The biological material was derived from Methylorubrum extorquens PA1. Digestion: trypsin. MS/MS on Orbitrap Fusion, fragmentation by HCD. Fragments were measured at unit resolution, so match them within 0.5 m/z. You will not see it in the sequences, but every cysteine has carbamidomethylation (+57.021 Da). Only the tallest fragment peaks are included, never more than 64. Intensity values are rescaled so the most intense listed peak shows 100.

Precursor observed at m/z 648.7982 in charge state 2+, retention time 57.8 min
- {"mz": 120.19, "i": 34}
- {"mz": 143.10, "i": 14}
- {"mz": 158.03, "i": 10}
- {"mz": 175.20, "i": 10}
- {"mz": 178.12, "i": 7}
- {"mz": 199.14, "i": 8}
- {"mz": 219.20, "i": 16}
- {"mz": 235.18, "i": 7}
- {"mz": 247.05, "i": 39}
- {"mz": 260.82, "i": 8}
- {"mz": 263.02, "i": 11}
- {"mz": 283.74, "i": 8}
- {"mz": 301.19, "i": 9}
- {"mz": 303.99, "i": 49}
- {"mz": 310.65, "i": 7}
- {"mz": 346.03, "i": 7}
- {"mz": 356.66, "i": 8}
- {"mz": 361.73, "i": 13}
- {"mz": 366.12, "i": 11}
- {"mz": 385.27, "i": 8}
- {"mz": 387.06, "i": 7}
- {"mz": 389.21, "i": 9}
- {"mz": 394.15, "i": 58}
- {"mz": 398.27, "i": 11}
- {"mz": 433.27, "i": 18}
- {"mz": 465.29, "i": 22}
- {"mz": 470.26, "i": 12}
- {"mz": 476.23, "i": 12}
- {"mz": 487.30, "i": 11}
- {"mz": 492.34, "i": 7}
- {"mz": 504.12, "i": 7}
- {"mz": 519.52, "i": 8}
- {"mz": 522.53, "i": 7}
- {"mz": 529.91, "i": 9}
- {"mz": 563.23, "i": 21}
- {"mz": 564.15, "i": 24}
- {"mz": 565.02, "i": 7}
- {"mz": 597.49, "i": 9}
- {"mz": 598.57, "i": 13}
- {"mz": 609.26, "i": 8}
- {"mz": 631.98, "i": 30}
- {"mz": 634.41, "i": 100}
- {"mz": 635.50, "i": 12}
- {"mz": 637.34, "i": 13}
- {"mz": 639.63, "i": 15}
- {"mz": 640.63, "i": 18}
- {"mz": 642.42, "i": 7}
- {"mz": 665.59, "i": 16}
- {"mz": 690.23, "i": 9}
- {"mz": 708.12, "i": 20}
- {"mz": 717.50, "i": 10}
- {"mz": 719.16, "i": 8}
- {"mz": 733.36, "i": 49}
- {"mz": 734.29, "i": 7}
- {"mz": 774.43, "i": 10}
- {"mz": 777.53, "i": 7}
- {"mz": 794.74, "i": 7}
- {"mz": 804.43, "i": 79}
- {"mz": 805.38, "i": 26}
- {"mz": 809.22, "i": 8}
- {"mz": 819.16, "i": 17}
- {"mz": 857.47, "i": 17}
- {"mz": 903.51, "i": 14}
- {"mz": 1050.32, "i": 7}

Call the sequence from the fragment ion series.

With a charge of 2+, the precursor at m/z 648.7982 amounts to 1295.582 Da as a neutral molecule.

y series | from C-terminus | start H2O + H+ (19.018):
y1 175.20: +156.18 = R
y2 303.99: +128.79 = E
y4 476.23: +172.24 = tentatively A + T, or D + G, order unknown
y5 563.23: +87.00 = S
y6 634.41: +71.18 = A
y7 733.36: +98.95 = V
y8 804.43: +71.07 = A
y9 903.51: +99.08 = V
The last y ion falls 393.08 short of MH+, which corresponds to a gap of unknown composition

b-ion ladder, read starting at the N-terminus, from a single proton (1.007):
b2 247.05: +246.04 = tentatively D + M, or F + V, or M(+15.99) + V, order unknown
b3 394.15: +147.10 = F
b5 564.15: +170.00 = tentatively A + V, or G + L/I, order unknown

Sequence with mass gaps: (246.04 Da)FVAVAS(172.24 Da)ER.

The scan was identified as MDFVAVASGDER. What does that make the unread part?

MD accounts for the 246.04 gap (calc. 246.067).
GD accounts for the 172.24 gap (calc. 172.048).
Whole peptide: calculated 1295.582 Da, measured 1295.582.

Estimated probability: 99%
Peak labels: 120.19 -> immonium F, 175.20 -> y1, 219.20 -> a2, 247.05 -> b2, 303.99 -> y2, 366.12 -> a3, 394.15 -> b3, 465.29 -> a4, 476.23 -> y4, 563.23 -> y5, 564.15 -> b5, 565.02 -> b5 13C, 634.41 -> y6, 635.50 -> y6 13C, 733.36 -> y7, 804.43 -> y8, 805.38 -> y8 13C, 903.51 -> y9